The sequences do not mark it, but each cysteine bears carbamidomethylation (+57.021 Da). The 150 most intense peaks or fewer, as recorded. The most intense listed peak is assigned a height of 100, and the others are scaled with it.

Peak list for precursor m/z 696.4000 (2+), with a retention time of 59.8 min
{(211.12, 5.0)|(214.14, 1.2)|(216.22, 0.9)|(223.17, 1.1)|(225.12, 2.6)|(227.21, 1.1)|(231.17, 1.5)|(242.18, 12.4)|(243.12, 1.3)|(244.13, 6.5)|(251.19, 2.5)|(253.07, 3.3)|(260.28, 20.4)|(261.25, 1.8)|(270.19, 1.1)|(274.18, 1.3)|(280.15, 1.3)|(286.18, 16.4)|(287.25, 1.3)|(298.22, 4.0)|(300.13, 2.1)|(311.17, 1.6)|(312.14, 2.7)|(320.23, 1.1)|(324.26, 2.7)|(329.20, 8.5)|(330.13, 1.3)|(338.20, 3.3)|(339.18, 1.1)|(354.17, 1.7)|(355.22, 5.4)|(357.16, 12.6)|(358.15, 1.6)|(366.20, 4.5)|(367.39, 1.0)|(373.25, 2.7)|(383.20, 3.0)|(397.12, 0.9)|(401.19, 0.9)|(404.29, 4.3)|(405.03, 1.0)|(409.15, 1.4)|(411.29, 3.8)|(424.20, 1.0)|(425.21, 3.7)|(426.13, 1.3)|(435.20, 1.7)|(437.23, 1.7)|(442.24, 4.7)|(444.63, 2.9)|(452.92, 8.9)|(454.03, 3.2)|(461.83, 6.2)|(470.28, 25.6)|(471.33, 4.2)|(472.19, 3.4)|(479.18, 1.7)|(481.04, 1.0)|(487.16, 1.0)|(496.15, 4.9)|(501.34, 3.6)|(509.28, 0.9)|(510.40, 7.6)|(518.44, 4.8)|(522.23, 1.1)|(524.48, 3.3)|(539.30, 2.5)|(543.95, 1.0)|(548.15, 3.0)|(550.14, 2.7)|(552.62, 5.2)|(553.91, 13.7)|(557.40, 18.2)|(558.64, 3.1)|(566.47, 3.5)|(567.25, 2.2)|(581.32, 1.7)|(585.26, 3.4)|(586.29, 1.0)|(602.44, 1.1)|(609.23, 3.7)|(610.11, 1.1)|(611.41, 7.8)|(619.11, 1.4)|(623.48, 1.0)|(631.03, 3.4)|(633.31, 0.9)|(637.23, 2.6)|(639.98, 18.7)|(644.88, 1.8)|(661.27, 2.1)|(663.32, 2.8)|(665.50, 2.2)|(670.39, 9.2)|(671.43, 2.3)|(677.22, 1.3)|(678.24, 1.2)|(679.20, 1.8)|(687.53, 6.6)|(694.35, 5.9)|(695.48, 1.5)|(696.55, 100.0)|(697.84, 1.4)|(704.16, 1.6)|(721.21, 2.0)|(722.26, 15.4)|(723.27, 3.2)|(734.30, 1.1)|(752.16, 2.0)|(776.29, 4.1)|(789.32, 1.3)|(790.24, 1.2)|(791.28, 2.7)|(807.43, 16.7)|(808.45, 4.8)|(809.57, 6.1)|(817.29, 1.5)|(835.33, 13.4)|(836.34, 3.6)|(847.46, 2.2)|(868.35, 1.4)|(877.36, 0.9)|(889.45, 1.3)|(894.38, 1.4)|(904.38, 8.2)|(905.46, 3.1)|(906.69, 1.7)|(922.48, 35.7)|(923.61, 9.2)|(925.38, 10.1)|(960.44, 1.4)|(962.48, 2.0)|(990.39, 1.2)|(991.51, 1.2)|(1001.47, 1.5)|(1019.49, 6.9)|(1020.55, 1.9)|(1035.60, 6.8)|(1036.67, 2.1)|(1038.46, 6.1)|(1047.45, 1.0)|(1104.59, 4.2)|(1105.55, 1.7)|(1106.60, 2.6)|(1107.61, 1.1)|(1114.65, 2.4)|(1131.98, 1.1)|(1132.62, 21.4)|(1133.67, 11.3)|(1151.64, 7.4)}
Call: IGDALDHLSPLIK - secure
Molecular formula: C63H106N16O19; Calculated monoisotopic mass: 1390.7820 Da; Precursor error: +2.5 ppm; Intensity explained: 52%; Cleavages seen: 10 of 12; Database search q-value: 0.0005; Taxon: Bacillus subtilis; Observed mass: 1390.785 Da; Termini: one end was not made by the enzyme; Order not fixed by the main ion series: S9-P10, I12-K13
Annotation:
922.48 y8
470.28 b5 or y4
1132.62 b11
260.28 y2
639.98 y12++
557.40 y5
807.43 y7
286.18 b3
722.26 b7
553.91 y10++
835.33 b8
357.16 b4
242.18 y2-H2O
1133.67 b11 isotope
670.39 y6
923.61 y8 isotope
452.92 y8-H2O++ or b9-H2O++
329.20 a4
611.41 y11++
1019.49 b10
1035.60 y9
687.53 prec-H2O++
694.35 a7
355.22 y3-H2O
518.44 y9++
808.45 y7 isotope
442.24 a5
404.29 y7++
1104.59 a11
836.34 b8 isotope
585.26 b6
723.27 b7 isotope
373.25 y3
1106.60 y10
539.30 y5-H2O
1114.65 b11-H2O
671.43 y6 isotope
1036.67 y9 isotope
1020.55 b10 isotope
358.15 b4 isotope
1001.47 b10-H2O
1107.61 y10 isotope
586.29 b6 isotope

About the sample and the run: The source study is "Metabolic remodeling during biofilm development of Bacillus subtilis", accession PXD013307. The sample derives from Bacillus subtilis subsp. subtilis NCIB 3610 = ATCC 6051 = DSM 10. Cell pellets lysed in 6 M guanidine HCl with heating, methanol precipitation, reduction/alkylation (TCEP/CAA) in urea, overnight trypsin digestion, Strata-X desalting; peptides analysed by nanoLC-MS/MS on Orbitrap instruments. Conditions of this sample: strain: NCIB 3610; material: pellicle biofilm cells; time: 32 h. Digestion protease: trypsin. These are HCD spectra. The fragment scans are low resolution (about ±0.5 m/z).